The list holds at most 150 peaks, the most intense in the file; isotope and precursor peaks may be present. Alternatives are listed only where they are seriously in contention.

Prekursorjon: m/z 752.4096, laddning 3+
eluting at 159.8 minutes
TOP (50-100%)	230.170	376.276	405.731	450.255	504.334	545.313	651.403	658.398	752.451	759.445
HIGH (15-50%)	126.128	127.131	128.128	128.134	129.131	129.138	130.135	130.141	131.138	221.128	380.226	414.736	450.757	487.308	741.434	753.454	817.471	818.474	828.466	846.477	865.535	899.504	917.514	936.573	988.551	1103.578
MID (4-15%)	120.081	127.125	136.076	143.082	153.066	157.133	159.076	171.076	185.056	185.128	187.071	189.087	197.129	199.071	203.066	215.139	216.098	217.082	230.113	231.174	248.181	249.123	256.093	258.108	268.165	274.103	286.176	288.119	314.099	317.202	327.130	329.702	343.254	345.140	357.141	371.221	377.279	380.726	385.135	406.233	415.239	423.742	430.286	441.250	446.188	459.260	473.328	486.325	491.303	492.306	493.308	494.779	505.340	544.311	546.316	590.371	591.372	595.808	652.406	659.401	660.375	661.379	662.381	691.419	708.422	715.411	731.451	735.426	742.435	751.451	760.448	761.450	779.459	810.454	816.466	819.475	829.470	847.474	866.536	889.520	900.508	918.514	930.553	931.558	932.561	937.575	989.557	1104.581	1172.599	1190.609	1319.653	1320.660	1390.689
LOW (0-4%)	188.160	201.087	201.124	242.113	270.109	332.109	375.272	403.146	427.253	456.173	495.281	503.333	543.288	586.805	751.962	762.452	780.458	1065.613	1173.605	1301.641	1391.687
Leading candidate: [TMT6plex]-SIDITSAADSEAITFQK[TMT6plex] [very high, 99%]
Chemical formula: C93[13C]8H165N21[15N]2O34; Bonds covered: 15 of 16; Source protein: Calpain-2 catalytic subunit (CAPN2, P17655); Position in protein: 241-257; Taxon: Homo sapiens; Peptide ends: one end was not made by the enzyme; Residues whose order the peaks leave open: I13-T14
Explained peaks: imm F (120.081), reporter ion (126.128), reporter ion (127.125), reporter ion (127.131), reporter ion (128.128), reporter ion (128.134), reporter ion (129.131), reporter ion (129.138), reporter ion (130.135), reporter ion (130.141), reporter ion (131.138), internal AA (143.082), internal AI-CO (157.133), internal SA (159.076), internal TS-H2O (171.076), internal DS-H2O (185.056), internal AI (185.128), internal AD (187.071), internal TS (189.087), internal IT-H2O (197.129), internal SE-H2O (199.071), internal EA (201.087), internal DS (203.066), internal IT (215.139), internal SE (217.082), internal TF-CO (221.128), internal SAA (230.113), cleaved tag (230.170), cleaved tag M+1 (231.174), internal TF (249.123), internal ADS-H2O (256.093), internal AAD (258.108), internal AIT-H2O (268.165), internal SEA-H2O (270.109), internal ADS (274.103), internal AIT (286.176), internal SEA (288.119), internal DSE-H2O (314.099), b1 (317.202), internal DSE (332.109), internal SAAD (345.140), y1 (376.276), y1 M+1 (377.279), internal ADSE (403.146), b2 (430.286), y2-H2O (486.325), y2-NH3 (487.308), y2 (504.334), y2 M+1 (505.340), b3 (545.313), b3 M+1 (546.316), y3 (651.403), y3 M+1 (652.406), b4 (658.398), b4 M+1 (659.401), a5 (731.451), y4-NH3 (735.426), b5-H2O (741.434), b5-H2O M+1 (742.435), b5 (759.445), b5 M+1 (760.448), b5 M+2 (761.450), b5 M+3 (762.452), b6-H2O (828.466), b6-H2O M+1 (829.470), b6 (846.477), b6 M+1 (847.474), y5 (865.535), y5 M+1 (866.536), a7 (889.520), b7-H2O (899.504), b7-H2O M+1 (900.508), b7 (917.514), b7 M+1 (918.514), y6 (936.573), y6 M+1 (937.575), b8 (988.551), b8 M+1 (989.557), y7 (1065.613), b9 (1103.578), b9 M+1 (1104.581), b10-H2O (1172.599), b10-H2O M+1 (1173.605), b10 (1190.609), b11-H2O (1301.641), b11 (1319.653), b11 M+1 (1320.660), b12 (1390.689), b12 M+1 (1391.687)

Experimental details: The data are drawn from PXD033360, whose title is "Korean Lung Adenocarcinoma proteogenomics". Sample origin: Homo sapiens. Recorded for this sample: material: lung tissue; clinical group: never-smoker lung adenocarcinoma without EGFR or ALK alteration; extract: tryptic peptides, high-pH reversed-phase fraction, global proteome; fraction: 15. Peptides were produced with trypsin as the protease. Which instrument and fragmentation? Q Exactive and HCD.